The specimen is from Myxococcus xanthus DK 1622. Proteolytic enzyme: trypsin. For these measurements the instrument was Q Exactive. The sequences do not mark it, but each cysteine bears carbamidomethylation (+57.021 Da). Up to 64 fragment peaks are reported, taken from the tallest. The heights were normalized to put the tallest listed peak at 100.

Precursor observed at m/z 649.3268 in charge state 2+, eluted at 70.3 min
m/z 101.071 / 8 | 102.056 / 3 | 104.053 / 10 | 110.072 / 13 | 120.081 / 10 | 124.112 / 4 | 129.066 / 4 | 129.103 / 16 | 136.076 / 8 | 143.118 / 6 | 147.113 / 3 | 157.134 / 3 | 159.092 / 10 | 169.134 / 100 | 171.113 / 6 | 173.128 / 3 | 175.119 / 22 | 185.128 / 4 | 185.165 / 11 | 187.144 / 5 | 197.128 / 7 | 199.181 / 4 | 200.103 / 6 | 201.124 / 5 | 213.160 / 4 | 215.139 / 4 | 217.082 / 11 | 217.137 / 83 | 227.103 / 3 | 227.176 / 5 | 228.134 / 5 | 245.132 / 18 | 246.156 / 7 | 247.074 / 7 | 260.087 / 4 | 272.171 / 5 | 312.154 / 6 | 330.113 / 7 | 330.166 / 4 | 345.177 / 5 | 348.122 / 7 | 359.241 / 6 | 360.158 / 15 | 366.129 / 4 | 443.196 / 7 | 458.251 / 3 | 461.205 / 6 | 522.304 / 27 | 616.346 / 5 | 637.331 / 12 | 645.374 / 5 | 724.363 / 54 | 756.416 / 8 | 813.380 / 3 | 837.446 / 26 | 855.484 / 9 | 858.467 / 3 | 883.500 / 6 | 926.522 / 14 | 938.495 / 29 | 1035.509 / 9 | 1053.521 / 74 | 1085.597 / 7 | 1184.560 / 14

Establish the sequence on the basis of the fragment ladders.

Precursor m/z = 649.3268, charge = 2+, neutral mass = 1296.639 Da.

y series from the C-terminal end, starting value H2O + H+ (19.018):
y1 175.119: +156.101 = R
y2 246.156: +71.037 = A
y3 359.241: +113.085 = L/I
y4 522.304: +163.063 = Y
y5 637.331: +115.027 = D
y6 724.363: +87.032 = S
y7 837.446: +113.083 = L/I
y8 938.495: +101.049 = T
y9 1053.521: +115.026 = D
y10 1184.560: +131.039 = M
Remaining mass between the last y ion and MH+: 113.09 = L/I

In the b series, reading runs from the N-terminus and begins at a proton (1.007):
b2 245.132: +244.125 = a mass that would fit F + P, or L/I + M
b3 360.158: +115.026 = D
b4 461.205: +101.047 = T

Matched to LMDTLSDYLAR, 1296.638 Da calc. Telling L from I takes more than these masses.

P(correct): 0.99
Fragment ions: 175.12 (y1) | 246.16 (y2) | 359.24 (y3) | 522.30 (y4) | 637.33 (y5) | 724.36 (y6) | 837.45 (y7) | 938.50 (y8) | 1053.52 (y9) | 1184.56 (y10) | 245.13 (b2) | 360.16 (b3) | 461.21 (b4) | 1035.51 (y9-18) | 443.20 (b4-18) | 217.14 (a2) | 157.13 (internal-LA-28) | 173.13 (internal-LS-28) | 185.13 (internal-LA) | 187.14 (internal-TL-28) | 197.13 (internal-TL-18) | 201.12 (internal-LS) | 215.14 (internal-TL) | 217.08 (internal-DT) | 247.07 (internal-MD) | 312.15 (internal-DTL-18) | 330.11 (internal-MDT-18) | 330.17 (internal-DTL) | 348.12 (internal-MDT) | 366.13 (internal-SDY) | 104.05 (immonium M) | 136.08 (immonium Y)
Looks chimeric with: SDGIAVNAIWPR (2+, m/z 649.85): 260.09 (b3) | 272.17 (y2) | 458.25 (y3) | 756.42 (y6) | 855.48 (y7) | 926.52 (y8)